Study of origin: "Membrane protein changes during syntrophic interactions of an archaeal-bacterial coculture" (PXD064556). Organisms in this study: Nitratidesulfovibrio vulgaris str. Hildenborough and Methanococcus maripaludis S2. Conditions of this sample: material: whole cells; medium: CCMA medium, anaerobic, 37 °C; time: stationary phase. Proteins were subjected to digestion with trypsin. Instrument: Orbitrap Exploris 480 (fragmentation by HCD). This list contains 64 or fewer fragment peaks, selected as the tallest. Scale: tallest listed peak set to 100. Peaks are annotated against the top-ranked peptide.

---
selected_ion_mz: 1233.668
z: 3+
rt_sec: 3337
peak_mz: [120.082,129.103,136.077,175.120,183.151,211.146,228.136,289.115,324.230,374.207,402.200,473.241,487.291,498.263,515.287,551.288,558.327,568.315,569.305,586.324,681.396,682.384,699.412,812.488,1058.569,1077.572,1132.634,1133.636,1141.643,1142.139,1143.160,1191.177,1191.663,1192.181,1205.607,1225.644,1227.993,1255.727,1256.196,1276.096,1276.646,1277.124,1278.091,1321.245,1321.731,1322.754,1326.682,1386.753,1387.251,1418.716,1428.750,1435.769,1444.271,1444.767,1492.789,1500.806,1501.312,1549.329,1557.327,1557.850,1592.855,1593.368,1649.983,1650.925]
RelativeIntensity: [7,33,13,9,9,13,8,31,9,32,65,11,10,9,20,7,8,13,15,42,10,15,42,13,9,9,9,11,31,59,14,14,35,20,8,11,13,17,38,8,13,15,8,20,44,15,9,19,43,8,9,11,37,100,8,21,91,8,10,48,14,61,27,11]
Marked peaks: 129.103 [y1-H2O]; 289.115 [b3]; 374.207 [a4]; 402.200 [b4]; 487.291 [a5]; 498.263 [b5-NH3]; 515.287 [b5]; 558.327 [y9-NH3++]; 568.315 [b6-H2O]; 569.305 [b6-NH3]; 586.324 [b6]; 681.396 [b7-H2O]; 682.384 [b7-NH3]; 699.412 [b7]; 812.488 [b8]; 1058.569 [b10]; 1132.634 [y9]; 1133.636 [y9 isotope]; 1141.643 [y19++]; 1142.139 [y19++ isotope]; 1191.177 [y20++]; 1227.993 [parent-NH3+++]; 1321.245 [y22++]; 1386.753 [y23++]; 1387.251 [y23++ isotope]; 1435.769 [y24-NH3++]; 1444.271 [y24++]; 1444.767 [y24++ isotope]; 1500.806 [y25++]; 1557.327 [y26++]; 1592.855 [y27++]
Possible sequences:
#1 SSNIIALIDMMEVPAVQLQEIRDKIRDQMTLK (90%)
Modifications: none | Monoisotopic mass: 3697.9569 Da | Share of listed intensity explained: 56% | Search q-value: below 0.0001 | Protein match: Large ribosomal subunit protein uL10 (rpl10, Q6M0L1) | Protein positions: 27-58 | Species: Methanococcus maripaludis | Order not fixed by the main ion series: S1-N3, M11-E12, P14-D23, K24-K32